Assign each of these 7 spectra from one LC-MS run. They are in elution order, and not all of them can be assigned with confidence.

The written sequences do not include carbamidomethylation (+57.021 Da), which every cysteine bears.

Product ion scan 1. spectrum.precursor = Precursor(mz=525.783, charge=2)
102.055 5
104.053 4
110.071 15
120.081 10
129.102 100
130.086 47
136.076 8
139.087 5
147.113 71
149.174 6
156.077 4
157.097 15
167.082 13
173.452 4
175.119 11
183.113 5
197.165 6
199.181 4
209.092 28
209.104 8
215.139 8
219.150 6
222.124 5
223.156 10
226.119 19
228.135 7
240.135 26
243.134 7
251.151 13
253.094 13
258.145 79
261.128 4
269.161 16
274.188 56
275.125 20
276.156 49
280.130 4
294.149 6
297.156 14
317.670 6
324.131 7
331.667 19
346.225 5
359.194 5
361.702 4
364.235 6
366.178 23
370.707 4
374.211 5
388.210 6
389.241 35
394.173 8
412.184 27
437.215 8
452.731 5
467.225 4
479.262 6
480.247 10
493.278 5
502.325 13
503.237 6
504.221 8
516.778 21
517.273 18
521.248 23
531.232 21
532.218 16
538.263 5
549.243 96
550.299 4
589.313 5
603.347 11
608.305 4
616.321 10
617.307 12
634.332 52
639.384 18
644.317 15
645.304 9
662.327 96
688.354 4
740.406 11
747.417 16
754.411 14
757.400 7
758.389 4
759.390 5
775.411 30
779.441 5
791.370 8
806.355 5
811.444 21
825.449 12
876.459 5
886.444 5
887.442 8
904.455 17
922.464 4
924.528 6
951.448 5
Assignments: 147.113 = y1; 276.156 = y2; 389.241 = y3; 502.325 = y4; 639.384 = y5; 754.411 = y6; 825.449 = y7; 922.464 = y8; 226.119 = b2; 297.156 = b3; 412.184 = b4; 549.243 = b5; 275.125 = b5 2+; 662.327 = b6; 331.667 = b6 2+; 775.411 = b7; 388.210 = b7 2+; 904.455 = b8; 452.731 = b8 2+; 129.102 = y1-H2O; 130.086 = y1-NH3; 258.145 = y2-H2O; 209.092 = b2-NH3; 280.130 = b3-NH3; 394.173 = b4-H2O; 531.232 = b5-H2O; 532.218 = b5-NH3; 644.317 = b6-H2O; 645.304 = b6-NH3; 757.400 = b7-H2O; 758.389 = b7-NH3; 886.444 = b8-H2O; 269.161 = a3; 521.248 = a5; 634.332 = a6; 747.417 = a7; 876.459 = a8; 516.778 = precursor-H2O 2+; 517.273 = precursor-NH3 2+; 215.139 = IE-CO internal; 223.156 = HI-CO internal; 243.134 = IE internal; 251.151 = HI internal; 253.094 = DH internal; 324.131 = ADH internal; 364.235 = HII internal; 366.178 = DHI internal; 437.215 = ADHI internal; 479.262 = DHII internal; 493.278 = HIIE internal; 102.055 = Imm-E; 110.071 = Imm-H
Proposed peptides:
1) KN(-17.03)ADHIIEK [75%]

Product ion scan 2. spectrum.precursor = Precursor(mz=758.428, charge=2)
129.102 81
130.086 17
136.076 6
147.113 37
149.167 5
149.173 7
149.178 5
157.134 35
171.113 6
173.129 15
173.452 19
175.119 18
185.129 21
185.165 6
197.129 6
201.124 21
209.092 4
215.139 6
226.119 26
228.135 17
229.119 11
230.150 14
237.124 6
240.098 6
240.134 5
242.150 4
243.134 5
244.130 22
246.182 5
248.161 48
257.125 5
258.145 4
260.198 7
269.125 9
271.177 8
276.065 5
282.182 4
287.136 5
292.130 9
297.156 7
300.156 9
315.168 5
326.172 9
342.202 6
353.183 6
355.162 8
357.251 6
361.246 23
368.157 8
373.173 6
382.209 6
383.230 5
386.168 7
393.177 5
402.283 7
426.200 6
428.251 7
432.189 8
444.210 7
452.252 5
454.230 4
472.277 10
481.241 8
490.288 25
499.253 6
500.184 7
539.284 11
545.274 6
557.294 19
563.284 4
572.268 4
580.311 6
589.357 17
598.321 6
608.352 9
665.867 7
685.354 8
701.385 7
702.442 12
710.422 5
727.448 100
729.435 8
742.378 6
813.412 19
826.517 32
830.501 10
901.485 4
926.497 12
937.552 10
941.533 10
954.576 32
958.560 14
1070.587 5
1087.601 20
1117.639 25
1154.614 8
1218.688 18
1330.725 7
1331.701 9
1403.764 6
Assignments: 147.113 = y1; 248.161 = y2; 361.246 = y3; 490.288 = y4; 589.357 = y5; 702.442 = y6; 830.501 = y7; 958.560 = y8; 1087.601 = y9; 608.352 = y10 2+; 1330.725 = y11; 665.867 = y11 2+; 701.385 = y12 2+; 185.129 = b2; 300.156 = b3; 428.251 = b4; 557.294 = b5; 685.354 = b6; 813.412 = b7; 926.497 = b8; 1154.614 = b10; 129.102 = y1-H2O; 130.086 = y1-NH3; 230.150 = y2-H2O; 472.277 = y4-H2O; 941.533 = y8-NH3; 539.284 = b5-H2O; 157.134 = a2; 315.168 = ADK internal; 342.202 = IVE internal; 355.162 = DKE-H2O internal; 368.157 = EQQ-H2O internal; 373.173 = DKE internal; 386.168 = EQQ internal; 444.210 = ADKE internal; 499.253 = EQQI internal
Proposed peptides:
1) IADKEQQIVELTK isolated at M+1 [99%]
Modifications: none; Molecular formula: C66H115N17O23; Protein match: Adhesion protein FadA (HMPREF0397_2093, D5RFV8); Protein positions: 69-81; Residues whose order the peaks leave open: none

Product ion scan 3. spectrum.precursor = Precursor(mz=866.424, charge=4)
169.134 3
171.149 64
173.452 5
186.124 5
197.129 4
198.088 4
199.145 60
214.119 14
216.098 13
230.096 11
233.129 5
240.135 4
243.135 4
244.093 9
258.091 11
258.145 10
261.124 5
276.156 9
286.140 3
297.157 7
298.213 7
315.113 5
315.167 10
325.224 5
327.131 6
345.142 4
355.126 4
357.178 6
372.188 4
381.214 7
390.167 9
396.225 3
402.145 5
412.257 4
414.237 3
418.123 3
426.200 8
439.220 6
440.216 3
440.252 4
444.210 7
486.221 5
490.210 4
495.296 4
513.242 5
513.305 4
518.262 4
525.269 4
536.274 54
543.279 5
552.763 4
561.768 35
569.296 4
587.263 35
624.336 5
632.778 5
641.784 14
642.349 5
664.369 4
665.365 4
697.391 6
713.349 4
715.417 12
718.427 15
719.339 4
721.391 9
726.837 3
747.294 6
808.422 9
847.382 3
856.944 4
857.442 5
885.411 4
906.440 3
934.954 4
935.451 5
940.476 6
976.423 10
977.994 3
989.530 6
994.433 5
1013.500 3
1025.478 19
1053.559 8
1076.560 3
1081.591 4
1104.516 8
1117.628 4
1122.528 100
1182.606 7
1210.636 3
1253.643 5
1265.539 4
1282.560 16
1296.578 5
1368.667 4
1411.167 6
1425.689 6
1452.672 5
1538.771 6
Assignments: 276.156 = y2; 439.220 = y3; 536.274 = y4; 664.369 = y5; 721.391 = y6; 808.422 = y7; 1025.478 = y9; 513.242 = y9 2+; 1122.528 = y10; 561.768 = y10 2+; 1282.560 = y11; 641.784 = y11 2+; 1452.672 = y13; 726.837 = y13 2+; 199.145 = b2; 298.213 = b3; 412.257 = b4; 513.305 = b5; 642.349 = b6; 1081.591 = b10; 1210.636 = b11; 258.145 = y2-H2O; 518.262 = y4-H2O; 1104.516 = y10-H2O; 552.763 = y10-H2O 2+; 1265.539 = y11-NH3; 632.778 = y11-H2O 2+; 495.296 = b5-H2O; 624.336 = b6-H2O; 171.149 = a2; 169.134 = PV-CO internal; 186.124 = GK internal; 197.129 = PV internal; 198.088 = NT-H2O internal; 214.119 = VN internal; 216.098 = NT internal; 230.096 = CP-CO internal; 233.129 = PY-CO internal; 243.135 = EI internal; 244.093 = NE internal; 258.091 = CP internal; 261.124 = PY internal; 286.140 = DGL internal; 297.157 = VNT-H2O internal; 315.113 = PCG internal; 315.167 = VNT internal; 325.224 = PVK internal; 327.131 = NTE-H2O internal; 345.142 = NTE internal; 357.178 = NEI internal; 372.188 = EKN internal; 390.167 = PYE internal; 402.145 = PCGS internal; 414.237 = VVNT internal; 418.123 = CPC internal; 440.252 = PVKD internal; 444.210 = VNTE internal; 486.221 = NEIE internal; 569.296 = PVKDE internal; 587.263 = PCGSGK internal; 697.391 = PVKDEK internal
Proposed peptides:
1) VVVNTEPVKDEKNEIEADGLCPCGSGKPYEK isolated at M+1 [90%]
2) VVVNTEPVKDEKN(+0.98)EIEADGLCPCGSGKPYEK [10%]
Modifications: only the fixed ones; Molecular formula: C147H237N39O53S2; Protein match: Protein translocase subunit SecA (secA, Q8RI93); Protein positions: 835-865; Residues whose order the peaks leave open: P7-D10, K12-D18, G19-L20, C23-G24, E30-K31

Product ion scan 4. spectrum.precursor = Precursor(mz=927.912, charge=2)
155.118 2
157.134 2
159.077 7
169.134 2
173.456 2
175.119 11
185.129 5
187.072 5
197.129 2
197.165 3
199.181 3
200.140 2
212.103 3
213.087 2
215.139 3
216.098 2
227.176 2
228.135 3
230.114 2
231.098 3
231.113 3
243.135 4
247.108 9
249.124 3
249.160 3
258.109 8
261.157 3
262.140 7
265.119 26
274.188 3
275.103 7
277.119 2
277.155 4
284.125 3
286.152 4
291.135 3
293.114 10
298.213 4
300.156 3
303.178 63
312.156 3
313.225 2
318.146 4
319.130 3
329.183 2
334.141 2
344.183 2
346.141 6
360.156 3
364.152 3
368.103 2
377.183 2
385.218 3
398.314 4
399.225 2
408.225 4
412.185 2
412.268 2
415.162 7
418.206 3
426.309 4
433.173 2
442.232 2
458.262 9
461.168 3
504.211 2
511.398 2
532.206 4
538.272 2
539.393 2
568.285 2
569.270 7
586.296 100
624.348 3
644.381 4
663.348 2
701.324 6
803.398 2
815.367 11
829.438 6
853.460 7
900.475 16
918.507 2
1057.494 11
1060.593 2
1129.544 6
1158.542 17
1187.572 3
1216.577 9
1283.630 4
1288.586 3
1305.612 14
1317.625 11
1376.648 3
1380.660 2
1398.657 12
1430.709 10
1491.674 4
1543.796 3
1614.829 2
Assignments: 175.119 = y1; 303.178 = y2; 418.206 = y3; 586.296 = y5; 701.324 = y6; 815.367 = y7; 1057.494 = y9; 1158.542 = y10; 1305.612 = y11; 1376.648 = y12; 1491.674 = y13; 293.114 = b2; 364.152 = b3; 286.152 = y2-NH3; 568.285 = y5-H2O; 569.270 = y5-NH3; 1288.586 = y11-NH3; 275.103 = b2-H2O; 346.141 = b3-H2O; 461.168 = b4-H2O; 532.206 = b5-H2O; 265.119 = a2; 159.077 = AN(+0.98)-CO internal; 187.072 = AN(+0.98) internal; 200.140 = LN-CO internal; 213.087 = DP internal; 215.139 = EL-CO internal; 228.135 = LN internal; 231.098 = TE internal; 231.113 = FT-H2O internal; 243.135 = EL internal; 249.124 = FT internal; 258.109 = AN(+0.98)A internal; 284.125 = DPA internal; 334.141 = N(+0.98)AF internal; 344.183 = TEL internal; 412.185 = PADQ internal
Proposed peptides:
1) EYAN(+0.98)AFTELNDPADQR [99%]
Modifications: deamidation on N4; Molecular formula: C79H115N21O31; Protein match: Lysine--tRNA ligase (lysS, Q8RG52); Protein positions: 409-424; Residues whose order the peaks leave open: E1-Y2, E8-L9, P12-A13

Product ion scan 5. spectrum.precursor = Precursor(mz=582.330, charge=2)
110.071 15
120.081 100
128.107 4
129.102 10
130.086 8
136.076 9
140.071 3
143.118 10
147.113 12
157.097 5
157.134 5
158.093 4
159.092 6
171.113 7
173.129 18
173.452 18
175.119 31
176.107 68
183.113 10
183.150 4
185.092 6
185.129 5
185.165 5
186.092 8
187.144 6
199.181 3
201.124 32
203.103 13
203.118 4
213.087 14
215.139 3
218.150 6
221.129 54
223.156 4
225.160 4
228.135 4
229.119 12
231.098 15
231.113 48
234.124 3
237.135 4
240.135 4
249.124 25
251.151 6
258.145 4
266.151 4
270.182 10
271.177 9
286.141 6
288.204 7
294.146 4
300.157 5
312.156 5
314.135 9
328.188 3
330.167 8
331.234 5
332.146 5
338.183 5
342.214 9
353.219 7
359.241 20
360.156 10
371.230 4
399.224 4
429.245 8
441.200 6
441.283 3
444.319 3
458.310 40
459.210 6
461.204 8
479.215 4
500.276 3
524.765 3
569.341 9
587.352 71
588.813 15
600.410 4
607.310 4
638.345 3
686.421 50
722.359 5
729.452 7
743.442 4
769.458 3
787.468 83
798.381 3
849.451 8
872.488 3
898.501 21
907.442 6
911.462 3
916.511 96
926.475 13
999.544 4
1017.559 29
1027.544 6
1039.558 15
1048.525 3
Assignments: 175.119 = y1; 288.204 = y2; 359.241 = y3; 458.310 = y4; 587.352 = y5; 686.421 = y6; 787.468 = y7; 916.511 = y8; 158.093 = y1-NH3; 271.177 = y2-NH3; 342.214 = y3-NH3; 441.283 = y4-NH3; 569.341 = y5-H2O; 769.458 = y7-H2O; 898.501 = y8-H2O; 143.118 = VA-CO internal; 157.134 = AL-CO internal; 171.113 = VA internal; 173.129 = TV-CO internal; 183.113 = TV-H2O internal; 185.129 = AL internal; 201.124 = TV internal; 203.103 = ET-CO internal; 213.087 = ET-H2O internal; 229.119 = VE internal; 231.098 = ET internal; 300.157 = EVA internal; 312.156 = VET-H2O internal; 328.188 = VEV internal; 330.167 = VET internal; 399.224 = VEVA internal; 459.210 = ETVE internal; 120.081 = Imm-F
Proposed peptides:
1) FVETVEVALR isolated at M+1 [90%]
Modifications: none; Molecular formula: C53H87N13O16; Residues whose order the peaks leave open: F1-V2

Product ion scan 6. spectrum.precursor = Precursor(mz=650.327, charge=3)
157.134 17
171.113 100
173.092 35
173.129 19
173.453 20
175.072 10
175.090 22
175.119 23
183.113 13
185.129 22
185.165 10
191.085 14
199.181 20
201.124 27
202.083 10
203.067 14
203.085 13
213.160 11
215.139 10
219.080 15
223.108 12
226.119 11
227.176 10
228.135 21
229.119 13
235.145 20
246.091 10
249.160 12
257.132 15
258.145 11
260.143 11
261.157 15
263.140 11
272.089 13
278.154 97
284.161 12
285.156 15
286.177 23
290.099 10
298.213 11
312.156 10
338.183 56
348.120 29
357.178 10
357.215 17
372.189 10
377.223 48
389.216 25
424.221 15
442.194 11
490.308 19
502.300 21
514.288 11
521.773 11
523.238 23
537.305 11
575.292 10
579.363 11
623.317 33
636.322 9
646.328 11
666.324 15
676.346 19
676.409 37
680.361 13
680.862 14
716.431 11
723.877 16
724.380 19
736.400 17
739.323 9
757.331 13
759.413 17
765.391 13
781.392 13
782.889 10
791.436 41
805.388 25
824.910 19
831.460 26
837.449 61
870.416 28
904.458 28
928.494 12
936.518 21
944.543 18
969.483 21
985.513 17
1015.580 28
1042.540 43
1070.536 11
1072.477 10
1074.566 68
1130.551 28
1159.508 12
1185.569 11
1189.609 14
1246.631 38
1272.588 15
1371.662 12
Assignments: 278.154 = y2; 377.223 = y3; 490.308 = y4; 676.409 = y6; 791.436 = y7; 928.494 = y8; 985.513 = y9; 1042.540 = y10; 521.773 = y10 2+; 1189.609 = y11; 1246.631 = y12; 680.361 = y13 2+; 723.877 = y14 2+; 171.113 = b2; 260.143 = y2-H2O; 258.145 = SLG internal; 372.189 = NSLG internal; 680.862 = y13 2+ isotope; 724.380 = y14 2+ isotope
Proposed peptides:
1) VAMSNSLGFGGHN(+0.98)SVIVMK [99%]
Modifications: deamidation on N13; Molecular formula: C84H137N23O26S2; Protein match: 3-oxoacyl-[acyl-carrier-protein] synthase 2 (fabF, D5RC74); Protein positions: 391-409; Residues whose order the peaks leave open: V1-A2, M3-N5, S14-V15, M18-K19

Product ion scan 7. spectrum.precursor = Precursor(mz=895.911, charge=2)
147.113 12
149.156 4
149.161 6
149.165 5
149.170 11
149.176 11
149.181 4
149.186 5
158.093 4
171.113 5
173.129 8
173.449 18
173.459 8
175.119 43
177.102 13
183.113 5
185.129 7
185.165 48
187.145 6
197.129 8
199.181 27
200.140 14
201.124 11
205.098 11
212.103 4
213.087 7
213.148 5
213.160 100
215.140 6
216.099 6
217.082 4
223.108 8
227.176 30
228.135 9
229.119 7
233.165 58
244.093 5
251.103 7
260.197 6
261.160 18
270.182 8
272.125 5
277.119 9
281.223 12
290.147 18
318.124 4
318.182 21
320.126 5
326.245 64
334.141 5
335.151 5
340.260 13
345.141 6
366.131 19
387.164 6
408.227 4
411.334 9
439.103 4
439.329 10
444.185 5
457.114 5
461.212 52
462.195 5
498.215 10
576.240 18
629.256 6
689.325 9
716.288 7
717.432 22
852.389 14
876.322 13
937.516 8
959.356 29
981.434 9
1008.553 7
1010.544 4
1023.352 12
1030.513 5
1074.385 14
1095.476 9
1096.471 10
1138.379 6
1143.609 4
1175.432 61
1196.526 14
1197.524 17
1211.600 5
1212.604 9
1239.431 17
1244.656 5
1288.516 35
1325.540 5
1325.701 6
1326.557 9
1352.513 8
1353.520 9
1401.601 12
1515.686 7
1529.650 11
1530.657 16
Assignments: 175.119 = y1; 335.151 = y2; 498.215 = y3; 629.256 = y4; 716.288 = y5; 876.322 = y6; 1023.352 = y7; 1138.379 = y8; 1239.431 = y9; 1352.513 = y10; 213.160 = b2; 326.245 = b3; 439.329 = b4; 158.093 = y1-NH3; 318.124 = y2-NH3; 959.356 = y7-CH4SO; 1074.385 = y8-CH4SO; 1175.432 = y9-CH4SO; 1288.516 = y10-CH4SO; 1401.601 = y11-CH4SO; 185.165 = a2; 411.334 = a4; 340.260 = LLL internal; 1353.520 = y10 isotope
Proposed peptides:
1) VLLLITDM(+15.99)CSMYCR [90%]
Modifications: oxidation on M8; Molecular formula: C75H127N19O23S4; Protein match: L-lysine 2,3-aminomutase (kamA, Q8RHX4); Protein positions: 119-132; Residues whose order the peaks leave open: V1-L2

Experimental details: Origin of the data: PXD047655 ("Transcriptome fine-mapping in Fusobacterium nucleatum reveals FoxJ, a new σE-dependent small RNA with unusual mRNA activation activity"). Sample from Fusobacterium nucleatum subsp. nucleatum ATCC 23726. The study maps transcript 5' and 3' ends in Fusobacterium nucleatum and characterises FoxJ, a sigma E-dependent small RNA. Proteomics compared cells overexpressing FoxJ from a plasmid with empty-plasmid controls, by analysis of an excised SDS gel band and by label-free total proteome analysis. The enzyme used for digestion was trypsin. MS/MS on Orbitrap Fusion, fragmentation by HCD.